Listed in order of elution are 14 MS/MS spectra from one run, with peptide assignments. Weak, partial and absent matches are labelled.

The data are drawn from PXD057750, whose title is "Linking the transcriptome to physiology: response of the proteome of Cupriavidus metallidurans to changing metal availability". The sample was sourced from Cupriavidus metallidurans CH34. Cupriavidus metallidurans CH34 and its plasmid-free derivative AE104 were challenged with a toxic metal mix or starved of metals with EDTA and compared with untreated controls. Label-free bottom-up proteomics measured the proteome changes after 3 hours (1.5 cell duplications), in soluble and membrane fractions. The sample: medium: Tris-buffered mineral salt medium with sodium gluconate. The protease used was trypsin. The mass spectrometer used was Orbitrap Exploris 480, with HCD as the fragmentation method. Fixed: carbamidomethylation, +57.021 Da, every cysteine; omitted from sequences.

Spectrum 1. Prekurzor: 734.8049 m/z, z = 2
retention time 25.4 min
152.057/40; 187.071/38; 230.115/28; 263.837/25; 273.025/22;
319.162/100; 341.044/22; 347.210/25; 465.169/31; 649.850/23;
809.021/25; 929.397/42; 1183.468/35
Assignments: y_8 929.397, b_2 230.115
First choice: TQYM[+15.9949]PDQSDPDR, 0.60

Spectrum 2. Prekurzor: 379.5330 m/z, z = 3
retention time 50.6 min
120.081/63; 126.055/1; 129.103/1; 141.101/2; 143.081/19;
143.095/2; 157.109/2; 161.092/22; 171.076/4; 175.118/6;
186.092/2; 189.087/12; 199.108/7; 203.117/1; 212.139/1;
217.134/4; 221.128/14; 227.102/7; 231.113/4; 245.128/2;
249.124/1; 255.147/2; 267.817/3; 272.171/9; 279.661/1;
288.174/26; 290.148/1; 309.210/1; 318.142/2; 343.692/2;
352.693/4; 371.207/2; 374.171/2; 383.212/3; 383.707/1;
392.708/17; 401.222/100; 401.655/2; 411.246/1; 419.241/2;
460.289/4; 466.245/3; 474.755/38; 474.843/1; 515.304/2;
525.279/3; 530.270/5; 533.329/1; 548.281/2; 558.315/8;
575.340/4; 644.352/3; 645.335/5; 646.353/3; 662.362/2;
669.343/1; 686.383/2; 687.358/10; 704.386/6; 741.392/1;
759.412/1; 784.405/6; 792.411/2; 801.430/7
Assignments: y_1 175.118, y_2 272.171, y_4 575.340, y_4 2+ 288.174, y_5 704.386, y_5 2+ 352.693, y_6 801.430, y_6 2+ 401.222, y_6 3+ 267.817, y_7 2+ 474.755, y_8 2+ 525.279, b_2 189.087, y_1-H2O 157.109, y_2-NH3 255.147, y_3-NH3 411.246, y_4-NH3 558.315, y_4-NH3 2+ 279.661, y_5-NH3 687.358, y_5-H2O 2+ 343.692, y_6-NH3 784.405, y_6-NH3 2+ 392.708, y_7-NH3 2+ 466.245, b_2-H2O 171.076, b_3-H2O 318.142, a_2 161.092, internal-PE-CO 199.108, internal-FP-CO 217.134, internal-TF-CO 221.128, internal-PE 227.102, internal-TF-H2O 231.113, internal-FP 245.128, internal-TF 249.124, internal-FPE 374.171, internal-PEFR 530.270, imm. F 120.081
First choice: STFPEFRPR, 0.99

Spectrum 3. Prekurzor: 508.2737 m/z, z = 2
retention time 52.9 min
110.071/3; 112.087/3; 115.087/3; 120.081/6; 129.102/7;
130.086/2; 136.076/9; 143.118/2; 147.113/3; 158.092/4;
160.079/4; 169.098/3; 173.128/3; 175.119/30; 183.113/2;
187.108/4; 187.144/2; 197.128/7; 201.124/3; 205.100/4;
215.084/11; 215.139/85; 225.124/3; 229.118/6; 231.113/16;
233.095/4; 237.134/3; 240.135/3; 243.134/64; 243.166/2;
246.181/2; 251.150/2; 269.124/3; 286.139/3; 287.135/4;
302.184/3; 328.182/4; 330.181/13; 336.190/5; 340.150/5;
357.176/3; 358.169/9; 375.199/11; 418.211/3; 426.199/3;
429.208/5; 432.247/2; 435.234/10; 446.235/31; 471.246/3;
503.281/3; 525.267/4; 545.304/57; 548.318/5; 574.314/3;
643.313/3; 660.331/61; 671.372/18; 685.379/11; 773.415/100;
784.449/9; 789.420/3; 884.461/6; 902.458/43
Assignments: y_1 175.119, y_3 375.199, y_4 446.235, y_5 545.304, y_6 660.331, y_7 773.415, y_8 902.458, b_2 243.134, b_4 471.246, y_1-NH3 158.092, y_2-NH3 287.135, y_3-NH3 358.169, y_4-NH3 429.208, b_2-H2O 225.124, a_2 215.139, internal-ID-CO 201.124, internal-ID 229.118, internal-DVA 286.139, internal-DVAA 357.176, imm. R-NH3 112.087
First choice: IEIDVAAER, 0.99

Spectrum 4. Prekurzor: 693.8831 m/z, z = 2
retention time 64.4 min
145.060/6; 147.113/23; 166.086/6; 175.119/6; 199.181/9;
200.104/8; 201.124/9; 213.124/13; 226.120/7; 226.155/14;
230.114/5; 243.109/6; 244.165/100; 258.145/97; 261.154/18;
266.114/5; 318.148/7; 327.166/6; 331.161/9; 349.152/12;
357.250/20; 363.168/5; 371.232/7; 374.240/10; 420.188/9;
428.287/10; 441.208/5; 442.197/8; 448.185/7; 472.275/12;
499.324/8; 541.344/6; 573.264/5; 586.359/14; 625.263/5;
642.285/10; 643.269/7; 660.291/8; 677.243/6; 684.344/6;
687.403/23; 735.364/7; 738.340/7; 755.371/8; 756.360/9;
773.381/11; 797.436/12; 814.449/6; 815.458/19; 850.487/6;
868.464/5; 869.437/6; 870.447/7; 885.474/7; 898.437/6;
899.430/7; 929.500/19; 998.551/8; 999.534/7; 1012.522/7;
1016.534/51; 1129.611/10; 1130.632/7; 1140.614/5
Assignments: y_1 147.113, y_2 244.165, y_3 357.250, y_4 428.287, y_5 499.324, y_6 586.359, y_7 687.403, y_8 815.458, y_9 929.500, y_10 1016.534, y_11 1129.611, b_2 145.060, b_3 258.145, b_4 371.232, y_2-H2O 226.155, internal-LS 201.124, internal-QT 230.114, internal-NQ 243.109, internal-TSAA 331.161
First choice: SGLLSNQTSAALPK, 0.99

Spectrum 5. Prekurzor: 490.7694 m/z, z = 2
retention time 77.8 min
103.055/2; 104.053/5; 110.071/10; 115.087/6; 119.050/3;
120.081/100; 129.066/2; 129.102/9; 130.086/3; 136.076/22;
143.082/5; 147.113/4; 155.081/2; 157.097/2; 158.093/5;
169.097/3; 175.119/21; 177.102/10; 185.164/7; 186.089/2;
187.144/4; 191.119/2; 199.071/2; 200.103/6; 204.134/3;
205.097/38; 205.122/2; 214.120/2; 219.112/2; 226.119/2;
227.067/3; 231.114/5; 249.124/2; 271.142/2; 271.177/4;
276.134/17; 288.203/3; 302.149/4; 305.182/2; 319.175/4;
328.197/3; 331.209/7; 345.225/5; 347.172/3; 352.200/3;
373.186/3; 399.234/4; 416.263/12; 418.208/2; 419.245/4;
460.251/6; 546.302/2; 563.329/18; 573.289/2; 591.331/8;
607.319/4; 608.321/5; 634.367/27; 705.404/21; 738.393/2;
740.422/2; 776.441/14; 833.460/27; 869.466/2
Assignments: y_1 175.119, y_2 288.203, y_3 345.225, y_4 416.263, y_5 563.329, y_6 634.367, y_7 705.404, y_8 776.441, y_9 833.460, b_2 205.097, b_3 276.134, b_4 347.172, b_5 418.208, y_1-NH3 158.093, y_2-NH3 271.177, y_3-NH3 328.197, y_4-NH3 399.234, y_5-NH3 546.302, a_2 177.102, a_4 319.175, internal-AA-CO 115.087, internal-GA 129.066, internal-AA 143.082, internal-AF-CO 191.119, internal-GAA 200.103, internal-AAA 214.120, internal-AF 219.112, internal-GAAA 271.142, imm. F 120.081
First choice: FGAAAFAGLR, 0.99

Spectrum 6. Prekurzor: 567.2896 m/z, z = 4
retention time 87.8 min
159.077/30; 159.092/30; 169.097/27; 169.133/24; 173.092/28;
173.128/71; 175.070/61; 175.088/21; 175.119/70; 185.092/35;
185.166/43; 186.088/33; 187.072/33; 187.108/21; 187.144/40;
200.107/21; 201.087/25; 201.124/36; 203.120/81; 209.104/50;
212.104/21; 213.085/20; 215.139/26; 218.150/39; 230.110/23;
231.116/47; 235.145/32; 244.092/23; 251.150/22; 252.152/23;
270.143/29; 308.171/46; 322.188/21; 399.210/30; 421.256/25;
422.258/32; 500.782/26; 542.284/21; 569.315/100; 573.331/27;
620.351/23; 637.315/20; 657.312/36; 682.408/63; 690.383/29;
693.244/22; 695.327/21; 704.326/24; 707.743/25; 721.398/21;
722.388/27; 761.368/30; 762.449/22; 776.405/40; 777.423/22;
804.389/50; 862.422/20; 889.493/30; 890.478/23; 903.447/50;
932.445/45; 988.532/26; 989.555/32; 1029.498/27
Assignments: y_1 175.119, y_3 399.210, y_3 2+ 200.107, y_5 569.315, y_6 682.408, b_8 862.422, y_11-H2O 2+ 637.315
First choice: M[+15.9949]FVKPGDALYEGM[+15.9949]IIGIHSR, 0.90

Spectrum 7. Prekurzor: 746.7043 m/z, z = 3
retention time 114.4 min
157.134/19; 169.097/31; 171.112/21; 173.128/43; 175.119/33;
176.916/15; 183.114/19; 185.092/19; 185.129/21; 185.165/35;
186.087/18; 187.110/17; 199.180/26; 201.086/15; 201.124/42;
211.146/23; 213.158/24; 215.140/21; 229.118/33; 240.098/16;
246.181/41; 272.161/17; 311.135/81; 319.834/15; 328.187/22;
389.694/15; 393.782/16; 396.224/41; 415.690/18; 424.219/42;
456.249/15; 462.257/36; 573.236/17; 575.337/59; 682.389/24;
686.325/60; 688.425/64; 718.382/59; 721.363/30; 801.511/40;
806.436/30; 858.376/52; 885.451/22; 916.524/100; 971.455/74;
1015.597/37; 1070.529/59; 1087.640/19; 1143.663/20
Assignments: y_2 246.181, y_4 462.257, y_5 575.337, y_6 688.425, y_7 801.511, y_8 916.524, y_9 1015.597, y_11 1143.663, b_2 201.124, b_2-H2O 183.114, b_5-H2O 573.236, b_6-H2O 686.325, a_2 173.128, internal-TLG 272.161, internal-VDI 328.187
First choice: VTCETLGCSSGAVDIIITDVK, 0.90

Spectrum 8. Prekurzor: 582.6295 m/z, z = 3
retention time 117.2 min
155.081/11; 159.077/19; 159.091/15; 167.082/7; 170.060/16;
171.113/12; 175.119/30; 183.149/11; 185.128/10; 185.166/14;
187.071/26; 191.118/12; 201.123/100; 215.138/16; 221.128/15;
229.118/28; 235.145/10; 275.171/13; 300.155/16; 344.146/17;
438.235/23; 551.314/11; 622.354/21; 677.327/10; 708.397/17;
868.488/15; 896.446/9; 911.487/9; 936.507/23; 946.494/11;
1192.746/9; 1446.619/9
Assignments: y_3 275.171, y_4 438.235, y_5 551.314, y_6 622.354, y_8 868.488, b_2 187.071, b_3 300.155, y_2-NH3 201.123, a_2 159.077, internal-VA 171.113, internal-AI 185.128, internal-ID 229.118
First choice: GEIDAYTQFVAIYGAK, 0.90

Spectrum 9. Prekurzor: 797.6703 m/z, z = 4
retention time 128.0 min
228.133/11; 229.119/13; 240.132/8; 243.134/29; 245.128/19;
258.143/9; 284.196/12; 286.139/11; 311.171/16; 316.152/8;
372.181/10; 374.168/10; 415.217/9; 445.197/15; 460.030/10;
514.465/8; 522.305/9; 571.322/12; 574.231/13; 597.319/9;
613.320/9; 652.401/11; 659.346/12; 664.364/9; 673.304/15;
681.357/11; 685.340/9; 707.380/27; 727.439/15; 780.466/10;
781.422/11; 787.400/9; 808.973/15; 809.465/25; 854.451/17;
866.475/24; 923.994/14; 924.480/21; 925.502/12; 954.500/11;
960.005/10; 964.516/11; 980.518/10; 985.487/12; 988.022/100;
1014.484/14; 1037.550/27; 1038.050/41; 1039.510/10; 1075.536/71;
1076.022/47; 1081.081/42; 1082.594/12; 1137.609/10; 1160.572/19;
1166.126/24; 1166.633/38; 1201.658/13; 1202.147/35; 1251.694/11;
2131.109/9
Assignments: y_5 2+ 311.171, y_10 2+ 571.322, y_13 2+ 727.439, y_14 2+ 808.973, y_15 2+ 866.475, y_16 2+ 923.994, y_18 2+ 988.022, y_19 2+ 1037.550, y_20 2+ 1081.081, y_21 2+ 1137.609, y_22 2+ 1166.126, y_23 2+ 1201.658, b_2 243.134, b_3 372.181, b_5 574.231, internal-VAG 228.133, internal-GLS-H2O 240.132, internal-GLS 258.143, internal-IVA 284.196, internal-SDI 316.152, internal-SDIV 415.217, y_19 2+ M+1 1038.050, y_22 2+ M+1 1166.633
First choice: IEESDIVAGLSVGADDYLAKPIRPGEFVAR, 0.98

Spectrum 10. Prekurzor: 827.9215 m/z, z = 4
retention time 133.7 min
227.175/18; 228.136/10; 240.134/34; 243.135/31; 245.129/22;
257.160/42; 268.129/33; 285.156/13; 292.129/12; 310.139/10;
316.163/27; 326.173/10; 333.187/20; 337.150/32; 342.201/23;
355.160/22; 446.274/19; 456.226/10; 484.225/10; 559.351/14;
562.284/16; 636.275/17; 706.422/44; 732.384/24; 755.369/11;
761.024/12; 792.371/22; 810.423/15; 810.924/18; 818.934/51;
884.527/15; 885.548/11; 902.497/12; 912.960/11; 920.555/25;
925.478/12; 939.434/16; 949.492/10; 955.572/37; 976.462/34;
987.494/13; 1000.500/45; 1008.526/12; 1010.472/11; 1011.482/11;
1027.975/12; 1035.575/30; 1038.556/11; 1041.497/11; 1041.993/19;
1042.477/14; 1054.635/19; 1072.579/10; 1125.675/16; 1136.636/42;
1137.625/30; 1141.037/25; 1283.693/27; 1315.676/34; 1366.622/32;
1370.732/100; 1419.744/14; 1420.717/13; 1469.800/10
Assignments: y_5 636.275, y_7 792.371, y_8 939.434, y_9 1010.472, y_12 1366.622, b_2 243.135, b_3 342.201, y_9 M+1 1011.482
First choice: LEVLTPQNSQLIIIDHQPQMAFGVQSMDR, 0.90

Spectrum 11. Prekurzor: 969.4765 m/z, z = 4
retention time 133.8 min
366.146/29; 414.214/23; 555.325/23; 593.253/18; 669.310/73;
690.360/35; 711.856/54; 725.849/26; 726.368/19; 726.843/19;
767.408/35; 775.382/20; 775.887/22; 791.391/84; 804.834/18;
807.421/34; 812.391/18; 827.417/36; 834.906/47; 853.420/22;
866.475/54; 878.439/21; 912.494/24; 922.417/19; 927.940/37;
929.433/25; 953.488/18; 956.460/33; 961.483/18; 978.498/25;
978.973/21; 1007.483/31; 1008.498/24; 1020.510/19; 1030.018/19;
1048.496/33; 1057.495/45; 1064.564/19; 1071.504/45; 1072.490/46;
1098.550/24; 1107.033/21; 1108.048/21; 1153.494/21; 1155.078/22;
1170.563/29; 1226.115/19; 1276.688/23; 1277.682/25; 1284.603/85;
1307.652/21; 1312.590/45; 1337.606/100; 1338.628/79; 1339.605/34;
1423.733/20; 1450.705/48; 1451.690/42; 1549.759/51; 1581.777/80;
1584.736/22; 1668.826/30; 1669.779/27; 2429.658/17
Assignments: y_5 690.360, y_6 827.417, y_6 2+ 414.214, y_7 956.460, y_8 1071.504, y_9 1170.563, y_10 1284.603, y_13 1581.777, y_13 2+ 791.391, y_14 1668.826, y_14 2+ 834.906, y_16 2+ 927.940, y_19 2+ 1057.495, y_20 2+ 1107.033, b_7 807.421, b_8 878.439, b_9 1007.483, b_13 1337.606, b_13 2+ 669.310, b_14 1450.705, b_14 2+ 725.849, b_15 1549.759, b_15 2+ 775.382, y_19-H2O 2+ 1048.496, y_21-NH3 2+ 1155.078, b_29-NH3 2+ 1451.690, b_31-NH3 2+ 1584.736, b_15 2+ M+1 775.887
First choice: ALIDWHAAEGTDGIVIVGTTGESPTVNVDEHCELIR, 0.90

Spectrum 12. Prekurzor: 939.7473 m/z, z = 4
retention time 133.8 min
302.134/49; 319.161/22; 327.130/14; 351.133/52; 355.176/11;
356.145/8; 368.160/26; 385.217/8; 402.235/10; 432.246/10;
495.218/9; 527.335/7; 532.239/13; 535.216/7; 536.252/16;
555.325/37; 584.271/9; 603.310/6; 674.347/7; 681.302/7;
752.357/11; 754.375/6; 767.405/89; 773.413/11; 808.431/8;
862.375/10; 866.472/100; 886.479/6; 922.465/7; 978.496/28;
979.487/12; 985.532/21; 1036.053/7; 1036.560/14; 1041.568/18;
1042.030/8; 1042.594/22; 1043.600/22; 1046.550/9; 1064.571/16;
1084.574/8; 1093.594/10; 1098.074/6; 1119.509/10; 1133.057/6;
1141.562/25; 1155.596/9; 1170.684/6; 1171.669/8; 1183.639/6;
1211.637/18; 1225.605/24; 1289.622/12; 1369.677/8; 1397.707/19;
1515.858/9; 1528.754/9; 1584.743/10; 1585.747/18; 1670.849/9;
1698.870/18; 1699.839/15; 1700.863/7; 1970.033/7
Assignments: y_4 402.235, y_6 603.310, y_7 674.347, y_8 773.413, b_23 2+ 1098.074, b_25 2+ 1211.637, b_9-H2O 2+ 432.246
First choice: SDKPVVVVGSM[+15.9949]RPGTALGADGALNLYDAVLVASNPASK, 0.60

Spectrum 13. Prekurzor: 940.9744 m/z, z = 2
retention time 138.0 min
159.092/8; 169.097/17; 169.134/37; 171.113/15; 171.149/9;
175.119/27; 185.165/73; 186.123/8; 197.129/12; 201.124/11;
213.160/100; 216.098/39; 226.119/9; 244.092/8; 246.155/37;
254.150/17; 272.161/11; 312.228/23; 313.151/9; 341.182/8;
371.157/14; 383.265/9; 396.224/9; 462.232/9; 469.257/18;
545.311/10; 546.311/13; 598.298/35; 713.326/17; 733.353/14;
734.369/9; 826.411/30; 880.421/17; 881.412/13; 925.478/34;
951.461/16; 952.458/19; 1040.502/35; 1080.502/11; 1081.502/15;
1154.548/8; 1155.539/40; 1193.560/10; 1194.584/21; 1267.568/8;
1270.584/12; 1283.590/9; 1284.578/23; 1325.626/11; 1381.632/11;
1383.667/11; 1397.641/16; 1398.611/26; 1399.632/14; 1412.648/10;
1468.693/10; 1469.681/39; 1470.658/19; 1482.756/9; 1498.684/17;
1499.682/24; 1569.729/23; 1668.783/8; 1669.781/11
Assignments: y_1 175.119, y_3 469.257, y_4 598.298, y_5 713.326, y_6 826.411, y_7 925.478, y_8 1040.502, y_9 1154.548, y_10 1283.590, y_11 1397.641, y_12 1498.684, y_13 1569.729, y_14 1668.783, b_2 213.160, b_3 312.228, b_4 383.265, a_2 185.165, internal-VAT-H2O 254.150, internal-VAT 272.161, y_12 M+1 1499.682, y_14 M+1 1669.781
First choice: LVVATNENDVLDEFFR, 0.99

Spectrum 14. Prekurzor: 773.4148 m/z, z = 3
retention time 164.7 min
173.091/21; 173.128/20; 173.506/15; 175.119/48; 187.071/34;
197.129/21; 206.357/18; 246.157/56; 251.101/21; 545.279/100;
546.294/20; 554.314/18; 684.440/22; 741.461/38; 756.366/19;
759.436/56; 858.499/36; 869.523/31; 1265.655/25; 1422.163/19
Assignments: y_1 175.119, y_2 246.157, y_7 759.436, y_8 858.499, y_11 1265.655, b_2 173.091
First choice: TAPVSGVQSLLDYEVTLVAEAR, 0.90